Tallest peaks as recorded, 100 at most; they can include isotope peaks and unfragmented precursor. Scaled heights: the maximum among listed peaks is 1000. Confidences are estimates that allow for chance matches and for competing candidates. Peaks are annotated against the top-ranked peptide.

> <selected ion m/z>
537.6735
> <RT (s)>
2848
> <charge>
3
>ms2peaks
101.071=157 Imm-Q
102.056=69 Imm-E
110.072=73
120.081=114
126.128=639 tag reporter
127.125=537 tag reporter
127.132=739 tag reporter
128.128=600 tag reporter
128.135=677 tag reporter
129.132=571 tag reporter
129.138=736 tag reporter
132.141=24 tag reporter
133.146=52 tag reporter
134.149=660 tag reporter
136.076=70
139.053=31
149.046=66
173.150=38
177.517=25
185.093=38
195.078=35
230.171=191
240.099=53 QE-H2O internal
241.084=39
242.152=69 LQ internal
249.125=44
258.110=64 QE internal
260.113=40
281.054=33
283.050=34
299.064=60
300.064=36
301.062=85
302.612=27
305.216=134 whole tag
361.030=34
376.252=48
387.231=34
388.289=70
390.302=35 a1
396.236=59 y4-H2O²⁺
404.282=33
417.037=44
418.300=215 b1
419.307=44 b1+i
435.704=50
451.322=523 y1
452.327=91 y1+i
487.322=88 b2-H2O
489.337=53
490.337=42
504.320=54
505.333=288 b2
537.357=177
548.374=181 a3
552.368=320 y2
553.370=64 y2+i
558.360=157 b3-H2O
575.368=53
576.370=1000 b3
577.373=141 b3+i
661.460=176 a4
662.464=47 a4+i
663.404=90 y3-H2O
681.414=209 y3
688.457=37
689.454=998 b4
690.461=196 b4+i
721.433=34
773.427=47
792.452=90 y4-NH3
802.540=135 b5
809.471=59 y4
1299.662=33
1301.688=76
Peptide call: (+304.21)-LSALLQETK(+304.21) [high]
Formula: C60[13C]14H129N13[15N]4O21
Monoisotopic mass: 1609.9900 Da
Precursor mass error: +5.4 ppm
Intensity explained: 85%
Protein: General vesicular transport factor p115 (Uso1, Q9Z1Z0)
Position in protein: 850-858
Precursor neutral mass: 1609.999 Da
Order taken from the database: none

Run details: The biological source of the sample is Mus musculus. The sample: material: medial prefrontal cortex. Proteins were cut into peptides with trypsin. Acquired on Orbitrap Fusion Lumos.